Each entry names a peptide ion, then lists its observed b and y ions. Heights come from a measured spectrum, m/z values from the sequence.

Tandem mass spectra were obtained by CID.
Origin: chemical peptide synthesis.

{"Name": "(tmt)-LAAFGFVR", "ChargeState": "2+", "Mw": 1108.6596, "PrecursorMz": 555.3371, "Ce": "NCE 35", "masses": [836.487, 767.420, 689.418, 935.555, 343.254, 485.328, 696.383, 414.291, 632.397, 625.346, 175.119, 478.277, 274.187, 421.256], "heights": [100, 92, 77, 41, 37, 33, 33, 27, 25, 20, 18, 10, 2, 2], "ann": ["b6+", "y7+", "b5+", "b7+", "b1+", "b3+", "y6+", "b2+", "b4+", "y5+", "y1+", "y4+", "y2+", "y3+"]}

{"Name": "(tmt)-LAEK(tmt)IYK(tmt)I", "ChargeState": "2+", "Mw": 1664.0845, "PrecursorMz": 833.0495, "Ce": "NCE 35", "masses": [767.502, 652.423, 561.886, 1322.845, 661.926, 1013.676, 900.592, 1122.765, 765.507, 1176.739, 489.360, 543.334, 343.254, 1251.808, 414.291, 626.407, 588.873, 507.342, 450.800], "heights": [100, 22, 19, 19, 18, 17, 16, 14, 13, 13, 11, 11, 10, 7, 6, 5, 4, 3, 2], "ann": ["b7++", "y3+", "y5++", "y7+", "y7++", "b5+", "b4+", "y5+", "y4+", "b6+", "y2+", "b3+", "b1+", "y6+", "b2+", "y6++", "b6++", "b5++", "b4++"]}

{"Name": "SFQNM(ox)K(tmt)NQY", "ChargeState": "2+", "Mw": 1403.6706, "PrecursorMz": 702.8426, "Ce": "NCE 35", "masses": [612.306, 585.792, 521.763, 1042.519, 981.503, 781.441, 659.327, 1095.545, 624.245, 548.276, 928.476, 424.183, 464.742, 310.140, 477.209, 363.166, 491.255, 235.108, 1170.578, 391.224], "heights": [100, 99, 77, 41, 39, 34, 32, 30, 21, 20, 18, 14, 14, 11, 10, 6, 6, 5, 4, 2], "ann": ["b8++", "y7++", "y6++", "y6+", "b6+", "y4+", "y8++", "b7+", "b5+", "b7++", "y5+", "y3+", "y5++", "y2+", "b4+", "b3+", "b6++", "b2+", "y7+", "y4++"]}

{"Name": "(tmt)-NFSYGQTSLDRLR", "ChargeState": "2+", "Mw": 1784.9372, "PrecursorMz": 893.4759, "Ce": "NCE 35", "masses": [1342.648, 806.420, 444.304, 741.377, 798.398, 926.457, 1027.505, 578.314, 1611.833, 491.282, 749.878, 288.203, 344.213, 721.873, 860.495, 1045.575, 1114.537, 1227.621, 759.447, 1498.749, 559.331, 648.339, 1208.638, 1295.670, 1442.739, 430.751, 672.415, 988.553], "heights": [100, 79, 53, 24, 20, 20, 20, 18, 18, 15, 15, 14, 14, 11, 8, 8, 8, 8, 6, 5, 3, 3, 3, 3, 3, 2, 2, 2], "ann": ["b10+", "b12++", "y3+", "b4+", "b5+", "b6+", "b7+", "b3+", "b12+", "b2+", "b11++", "y2+", "b1+", "y12++", "y7+", "y9+", "b8+", "b9+", "y6+", "b11+", "y4+", "y11++", "y10+", "y11+", "y12+", "y7++", "y5+", "y8+"]}